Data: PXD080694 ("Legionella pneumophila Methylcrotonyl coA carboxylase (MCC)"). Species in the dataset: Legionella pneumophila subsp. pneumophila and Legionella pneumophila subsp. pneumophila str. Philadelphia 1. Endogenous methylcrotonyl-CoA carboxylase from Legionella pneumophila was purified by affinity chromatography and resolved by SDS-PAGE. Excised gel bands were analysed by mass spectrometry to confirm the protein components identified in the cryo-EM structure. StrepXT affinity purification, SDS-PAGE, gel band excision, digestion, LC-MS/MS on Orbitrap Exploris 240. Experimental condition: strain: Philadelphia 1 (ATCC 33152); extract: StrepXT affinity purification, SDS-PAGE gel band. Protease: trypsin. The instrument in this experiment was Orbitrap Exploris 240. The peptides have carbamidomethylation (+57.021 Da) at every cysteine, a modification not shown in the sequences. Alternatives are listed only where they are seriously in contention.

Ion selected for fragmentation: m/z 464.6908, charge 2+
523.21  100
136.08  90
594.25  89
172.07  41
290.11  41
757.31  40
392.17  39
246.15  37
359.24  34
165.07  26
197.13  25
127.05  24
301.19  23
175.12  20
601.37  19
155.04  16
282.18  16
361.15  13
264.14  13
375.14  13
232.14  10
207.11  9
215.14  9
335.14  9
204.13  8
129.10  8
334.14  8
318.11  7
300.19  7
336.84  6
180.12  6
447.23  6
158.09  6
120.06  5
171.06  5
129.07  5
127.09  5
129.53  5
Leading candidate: GNYAMCGR (confidence 0.99)
Modified residues: only the fixed ones; Molecular formula: C36H57N13O12S2; Mass error: -2.2 ppm; Intensity explained: 57%; Bond coverage: 6 of 7; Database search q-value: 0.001; Taxon: Legionella pneumophila; Neutral mass: 927.367 Da; Cleavage: one end was not made by the enzyme
Assigned peaks:
523.21  100 y(4)
136.08  90 imm Y
594.25  89 y(5)
172.07  41 b(2)
290.11  41 none
757.31  40 y(6)
392.17  39 y(3)
246.15  37 none
359.24  34 none
165.07  26 none
197.13  25 none
127.05  24 none
301.19  23 none
175.12  20 y(1)
601.37  19 none
155.04  16 b(2)-NH3
282.18  16 none
361.15  13 none
264.14  13 none
375.14  13 y(3)-NH3
232.14  10 y(2)
207.11  9 none
215.14  9 none
335.14  9 b(3)
204.13  8 none
129.10  8 none
334.14  8 none
318.11  7 b(3)-NH3
300.19  7 none
336.84  6 none
180.12  6 none
447.23  6 none
158.09  6 y(1)-NH3
120.06  5 none
171.06  5 none
129.07  5 none
127.09  5 none
129.53  5 none